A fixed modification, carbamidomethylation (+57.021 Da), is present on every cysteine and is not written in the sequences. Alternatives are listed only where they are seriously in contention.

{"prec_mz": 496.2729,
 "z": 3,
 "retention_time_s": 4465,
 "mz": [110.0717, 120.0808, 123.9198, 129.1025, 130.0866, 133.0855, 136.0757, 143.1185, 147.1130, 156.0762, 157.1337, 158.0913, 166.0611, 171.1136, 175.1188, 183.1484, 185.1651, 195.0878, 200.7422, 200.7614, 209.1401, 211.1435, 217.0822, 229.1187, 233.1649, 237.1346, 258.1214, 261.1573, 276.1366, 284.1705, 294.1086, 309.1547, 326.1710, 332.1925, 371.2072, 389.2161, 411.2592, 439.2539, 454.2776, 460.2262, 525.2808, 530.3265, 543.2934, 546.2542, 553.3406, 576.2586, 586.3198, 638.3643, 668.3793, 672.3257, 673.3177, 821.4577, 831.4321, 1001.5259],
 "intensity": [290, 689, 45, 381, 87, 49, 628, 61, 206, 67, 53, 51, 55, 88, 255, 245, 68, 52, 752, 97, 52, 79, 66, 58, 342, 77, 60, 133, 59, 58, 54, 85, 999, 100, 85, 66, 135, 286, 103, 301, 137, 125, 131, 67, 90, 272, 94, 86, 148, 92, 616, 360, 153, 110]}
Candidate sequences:
#1 QFLPGLYDVIGHK (99%)
Calculated monoisotopic mass: 1485.7980 Da; Precursor mass error: -0.8 ppm; Backbone bonds with an ion: 10 of 12; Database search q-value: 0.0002; Taxon: Apis mellifera; Observed mass: 1485.797 Da; Order taken from the database: Q1-F2, I10-G11
Matched peaks: immonium H = 110.0717; immonium F = 120.0808; y1-H2O = 129.1025; y1-NH3 = 130.0866; immonium Y = 136.0757; internal-GL-CO = 143.1185; y1 = 147.1130; internal-GL = 171.1136; internal-LP-CO = 183.1484; internal-GH = 195.0878; internal-LP = 211.1435; internal-FL-CO = 233.1649; b2-H2O = 258.1214; internal-FL = 261.1573; b2 = 276.1366; y2 = 284.1705; y6-NH3(2+) = 326.1710; b3-H2O = 371.2072; b3 = 389.2161; y4 = 454.2776; b5-H2O = 525.2808; b5 = 543.2934; internal-PGLYD = 546.2542; y5 = 553.3406; b6-H2O = 638.3643; y6 = 668.3793; y7 = 831.4321; y9 = 1001.5259

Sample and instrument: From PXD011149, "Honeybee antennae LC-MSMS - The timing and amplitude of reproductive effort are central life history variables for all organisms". The sample material stems from Apis mellifera. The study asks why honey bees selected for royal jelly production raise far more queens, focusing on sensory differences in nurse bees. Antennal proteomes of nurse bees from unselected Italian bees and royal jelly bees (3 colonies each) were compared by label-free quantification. The digestion used trypsin. Data were collected on Q Exactive.